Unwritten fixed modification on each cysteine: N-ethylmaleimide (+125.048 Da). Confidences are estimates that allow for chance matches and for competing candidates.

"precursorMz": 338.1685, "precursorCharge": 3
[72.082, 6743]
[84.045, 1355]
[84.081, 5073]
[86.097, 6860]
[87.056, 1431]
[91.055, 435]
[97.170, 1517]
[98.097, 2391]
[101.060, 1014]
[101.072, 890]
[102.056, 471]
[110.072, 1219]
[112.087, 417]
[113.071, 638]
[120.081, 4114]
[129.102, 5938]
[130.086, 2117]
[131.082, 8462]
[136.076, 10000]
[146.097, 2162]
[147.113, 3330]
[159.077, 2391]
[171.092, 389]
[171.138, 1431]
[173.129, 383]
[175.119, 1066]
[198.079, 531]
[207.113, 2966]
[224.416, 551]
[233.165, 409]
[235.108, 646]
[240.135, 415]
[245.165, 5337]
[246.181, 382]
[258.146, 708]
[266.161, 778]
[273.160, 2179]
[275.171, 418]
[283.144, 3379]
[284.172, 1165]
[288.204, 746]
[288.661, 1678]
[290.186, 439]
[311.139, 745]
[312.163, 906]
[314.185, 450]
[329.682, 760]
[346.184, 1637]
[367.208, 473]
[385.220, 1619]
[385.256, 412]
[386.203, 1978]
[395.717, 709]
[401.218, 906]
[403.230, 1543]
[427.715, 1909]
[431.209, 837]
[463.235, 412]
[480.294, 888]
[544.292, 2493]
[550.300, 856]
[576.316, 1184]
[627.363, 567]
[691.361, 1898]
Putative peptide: SAYFLM[Oxidation]HK
Match probability: 99%
Monoisotopic mass: 1011.4848 Da; Explained intensity: 60%; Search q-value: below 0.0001; Taxon: Drosophila melanogaster; Neutral mass: 1011.484 Da; Order not shown by the fragments: none
Peaks accounted for: immonium K-NH3 at 84.081, immonium L/I at 86.097, immonium H at 110.072, immonium F at 120.081, y(1)-H2O at 129.102, y(1)-NH3 at 130.086, a(2) at 131.082, immonium Y at 136.076, y(1) at 147.113, b(2) at 159.077, int. AY-CO at 207.113, int. AY at 235.108, y(2)-H2O at 266.161, int. YF-CO at 283.144, y(2) at 284.172, int. YF at 311.139, y(5)-CH4SO²⁺ at 314.185, y(5)²⁺ at 346.184, y(3)-CH4SO at 367.208, y(6)-CH4SO²⁺ at 395.717, y(6)²⁺ at 427.715, y(3) at 431.209, y(7)²⁺ at 463.235, y(4)-CH4SO at 480.294, y(4) at 544.292, y(5)-CH4SO at 627.363, y(5) at 691.361

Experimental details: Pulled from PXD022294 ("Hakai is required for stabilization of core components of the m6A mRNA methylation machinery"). The sample under study is from Drosophila melanogaster. The protein sample was treated with trypsin for digestion. Recorded with HCD fragmentation (instrument: Q Exactive Plus).